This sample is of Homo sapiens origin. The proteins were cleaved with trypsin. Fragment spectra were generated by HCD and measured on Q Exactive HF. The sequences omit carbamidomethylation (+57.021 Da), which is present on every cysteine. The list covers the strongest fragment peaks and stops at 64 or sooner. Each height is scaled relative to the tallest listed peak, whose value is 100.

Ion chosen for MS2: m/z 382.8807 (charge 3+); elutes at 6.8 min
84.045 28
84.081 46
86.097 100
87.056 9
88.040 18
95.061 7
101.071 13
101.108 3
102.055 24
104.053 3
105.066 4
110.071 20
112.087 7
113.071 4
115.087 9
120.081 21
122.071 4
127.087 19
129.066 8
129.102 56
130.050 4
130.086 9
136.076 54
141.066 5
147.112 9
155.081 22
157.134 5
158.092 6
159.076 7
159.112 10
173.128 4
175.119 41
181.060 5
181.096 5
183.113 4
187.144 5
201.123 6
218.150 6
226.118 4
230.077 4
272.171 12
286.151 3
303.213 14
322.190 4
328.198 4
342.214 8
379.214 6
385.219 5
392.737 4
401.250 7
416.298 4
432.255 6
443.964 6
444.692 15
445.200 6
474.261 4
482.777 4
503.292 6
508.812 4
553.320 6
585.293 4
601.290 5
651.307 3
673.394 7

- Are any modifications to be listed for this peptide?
  Yes, it has cyclisation to pyroglutamate on the N-terminus.

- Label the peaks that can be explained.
  y1 +R	175.119
y2 +K	303.213
y3 +I	416.298
y5 +EQ	673.394
y6^2 +K	401.250
y7^2 +Y	482.777
y7^3	322.190
y1-17	158.092
y5-18^2	328.198
y6-17^2	392.737
a1	84.045
a2	155.081
immonium K-17	84.081
immonium L/I	86.097
immonium Q	101.071
immonium K	101.108
immonium E	102.055
immonium R-17	112.087
immonium Y	136.076

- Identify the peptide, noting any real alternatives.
  1. [Gln->pyro-Glu]-QAYKEQIKR, very strong